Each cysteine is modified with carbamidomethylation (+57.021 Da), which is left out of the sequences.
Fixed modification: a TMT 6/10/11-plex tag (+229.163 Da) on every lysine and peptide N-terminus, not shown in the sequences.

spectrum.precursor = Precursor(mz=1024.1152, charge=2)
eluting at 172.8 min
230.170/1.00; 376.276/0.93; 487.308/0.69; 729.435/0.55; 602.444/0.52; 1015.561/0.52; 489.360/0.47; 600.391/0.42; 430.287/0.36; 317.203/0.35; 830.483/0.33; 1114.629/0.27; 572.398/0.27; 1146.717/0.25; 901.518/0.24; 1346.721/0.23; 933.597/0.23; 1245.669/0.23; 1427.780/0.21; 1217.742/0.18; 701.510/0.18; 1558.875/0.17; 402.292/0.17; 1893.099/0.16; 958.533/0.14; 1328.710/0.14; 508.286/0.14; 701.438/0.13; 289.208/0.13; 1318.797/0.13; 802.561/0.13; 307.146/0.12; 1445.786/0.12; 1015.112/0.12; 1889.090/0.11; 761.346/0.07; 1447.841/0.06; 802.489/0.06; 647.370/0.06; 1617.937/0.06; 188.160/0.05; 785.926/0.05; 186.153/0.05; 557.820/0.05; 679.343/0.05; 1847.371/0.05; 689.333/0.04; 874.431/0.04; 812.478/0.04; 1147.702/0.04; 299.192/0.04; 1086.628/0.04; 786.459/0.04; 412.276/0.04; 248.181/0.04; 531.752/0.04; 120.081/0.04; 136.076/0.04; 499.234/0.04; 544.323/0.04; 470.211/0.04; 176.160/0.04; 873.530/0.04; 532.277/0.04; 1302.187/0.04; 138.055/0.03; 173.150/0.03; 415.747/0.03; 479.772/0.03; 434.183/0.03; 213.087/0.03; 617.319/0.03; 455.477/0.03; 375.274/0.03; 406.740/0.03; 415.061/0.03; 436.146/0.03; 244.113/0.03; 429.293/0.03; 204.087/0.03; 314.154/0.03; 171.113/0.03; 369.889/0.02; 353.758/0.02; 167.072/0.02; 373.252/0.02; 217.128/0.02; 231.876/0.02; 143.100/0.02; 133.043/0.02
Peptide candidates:
1) SLGIETAGGVMTVLIK [0.99]
Molecular formula: C86[13C]8H165N19[15N]2O26S
Monoisotopic mass: 2046.2164 Da
Explained intensity: 82%
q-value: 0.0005
From protein: Heat shock cognate 71 kDa protein (HSPA8, P11142)
Position in protein: 400-415
Species: Homo sapiens
Neutral mass: 2046.216 Da
Stretches of unproven order: none
Labelled peaks: {"y1": 376.276, "y2": 489.360, "y3": 602.444, "y4": 701.510, "y5": 802.561, "y6": 933.597, "y9": 1146.717, "y10": 1217.742, "y11": 1318.797, "y12": 1447.841, "y14": 1617.937, "b1": 317.203, "b2": 430.287, "b3": 487.308, "b4": 600.391, "b5": 729.435, "b6": 830.483, "b7": 901.518, "b8": 958.533, "b9": 1015.561, "b10": 1114.629, "b11": 1245.669, "b12": 1346.721, "b13": 1445.786, "b14": 1558.875, "b2-H2O": 412.276, "b6-H2O": 812.478, "b12-H2O": 1328.710, "b13-H2O": 1427.780, "a1": 289.208, "a2": 402.292, "a4": 572.398, "a5": 701.438, "a6": 802.489, "a7": 873.530, "p-H2O^2": 1015.112, "internal LG": 171.113, "intact tag": 230.170}

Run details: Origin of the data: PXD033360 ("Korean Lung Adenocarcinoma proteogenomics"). The sample was prepared from Homo sapiens. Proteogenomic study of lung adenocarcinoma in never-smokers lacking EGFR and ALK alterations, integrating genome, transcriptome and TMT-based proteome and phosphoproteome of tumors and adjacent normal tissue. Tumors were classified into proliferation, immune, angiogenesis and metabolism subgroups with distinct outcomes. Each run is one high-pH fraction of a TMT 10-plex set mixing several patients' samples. Sample conditions: material: lung tissue; clinical group: never-smoker lung adenocarcinoma without EGFR or ALK alteration; extract: tryptic peptides, high-pH reversed-phase fraction, global proteome; fraction: 22. Peptides were produced with trypsin as the protease. The spectra come from Q Exactive, and fragmentation was by HCD.